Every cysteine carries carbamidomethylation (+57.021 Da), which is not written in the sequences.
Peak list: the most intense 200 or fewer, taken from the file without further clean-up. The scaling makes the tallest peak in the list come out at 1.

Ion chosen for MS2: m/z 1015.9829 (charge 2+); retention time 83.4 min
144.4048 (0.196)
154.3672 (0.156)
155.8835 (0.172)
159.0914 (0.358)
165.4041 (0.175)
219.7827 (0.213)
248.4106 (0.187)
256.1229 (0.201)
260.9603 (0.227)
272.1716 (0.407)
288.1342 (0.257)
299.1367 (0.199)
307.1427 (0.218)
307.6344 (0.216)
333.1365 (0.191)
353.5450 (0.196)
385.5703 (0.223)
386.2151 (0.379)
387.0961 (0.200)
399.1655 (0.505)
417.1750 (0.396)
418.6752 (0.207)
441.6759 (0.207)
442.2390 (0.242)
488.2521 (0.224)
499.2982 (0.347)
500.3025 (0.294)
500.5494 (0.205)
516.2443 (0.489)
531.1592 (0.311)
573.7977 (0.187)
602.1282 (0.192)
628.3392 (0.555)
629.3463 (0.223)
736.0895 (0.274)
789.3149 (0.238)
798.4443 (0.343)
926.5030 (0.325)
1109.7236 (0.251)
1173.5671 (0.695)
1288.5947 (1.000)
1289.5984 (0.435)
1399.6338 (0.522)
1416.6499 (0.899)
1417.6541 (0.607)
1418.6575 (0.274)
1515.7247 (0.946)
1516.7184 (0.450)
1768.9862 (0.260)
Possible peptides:
  WTEVVQDCSQAVELNPR [0.99]
Calculated monoisotopic mass: 2029.9527 Da
Share of listed intensity explained: 65%
Cleavages seen: 12 of 16
Protein: Mitochondrial import receptor subunit TOM70 (TOMM70, A0A671WCC5)
Protein positions: 140-156
Residues whose order the peaks leave open: W1-T2, C8-S9, A11-V12, P16-R17
Assignments: {"159.09": "W immonium", "272.17": "y(2)", "288.13": "b(2)", "386.22": "y(3)", "399.17": "b(3)-H2O", "417.18": "b(3)", "488.25": "a(4)", "499.30": "y(4)", "516.24": "b(4)", "628.34": "y(5)", "629.35": "y(5) iso1", "798.44": "y(7)", "926.50": "y(8)", "1173.57": "y(10)", "1288.59": "y(11)", "1289.60": "y(11) iso1", "1399.63": "y(12)-NH3", "1416.65": "y(12)", "1417.65": "y(12) iso1", "1418.66": "y(12) iso2", "1515.72": "y(13)", "1516.72": "y(13) iso1"}

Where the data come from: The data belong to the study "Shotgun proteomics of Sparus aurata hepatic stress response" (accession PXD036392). This one is from Sparus aurata. The sample: material: liver; trial: net handling; time: 45 days. Protease for the digest: trypsin. The measurements were made on Q Exactive.